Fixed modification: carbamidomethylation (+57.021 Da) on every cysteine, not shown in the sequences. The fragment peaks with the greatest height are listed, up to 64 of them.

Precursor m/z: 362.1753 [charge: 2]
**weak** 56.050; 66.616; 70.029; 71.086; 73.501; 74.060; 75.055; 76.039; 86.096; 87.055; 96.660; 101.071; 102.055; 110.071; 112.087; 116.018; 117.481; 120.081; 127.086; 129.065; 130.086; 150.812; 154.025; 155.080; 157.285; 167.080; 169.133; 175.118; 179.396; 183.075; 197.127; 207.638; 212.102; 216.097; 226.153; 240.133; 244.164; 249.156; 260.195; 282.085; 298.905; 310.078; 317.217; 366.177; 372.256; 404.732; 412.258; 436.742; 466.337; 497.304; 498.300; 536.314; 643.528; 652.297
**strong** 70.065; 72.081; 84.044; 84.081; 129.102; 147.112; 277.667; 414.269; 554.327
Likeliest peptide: AGT(+79.97)PGLK (confidence 0.99)
PTMs: phosphorylation on T3
Elemental formula: C28H51N8O12P
Calculated mass: 722.3364 Da
Precursor mass error: -0.5 ppm
Neutral mass: 722.336 Da
Order taken from the database: none
Peak labels:
immonium P	70.065
y1-H2O	129.102
immonium K-NH3	84.081
y4	414.269
y6-H3PO4	554.327
y6-H3PO4^2	277.667
y1	147.112
y1-NH3	130.086
immonium L/I	86.096
y5-H3PO4^2	249.156
a2	101.071
int. PG	155.080
y4^2	207.638
y3	317.217
b3-H3PO4	212.102
b2	129.065
y5-H3PO4	497.304
y6	652.297
y2	260.195
b5-H3PO4	366.177
b3	310.078
int. PG-CO	127.086
y5-H3PO4 M+1	498.300
a3	282.085

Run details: Source organism: Xenopus tropicalis. Sample details: material: whole embryo lysate, soluble fraction; genotype: mink1 crispant; treatment: Cas9 with mink1 sgRNA injection; time: stage 12. Data were collected on LTQ Orbitrap Elite.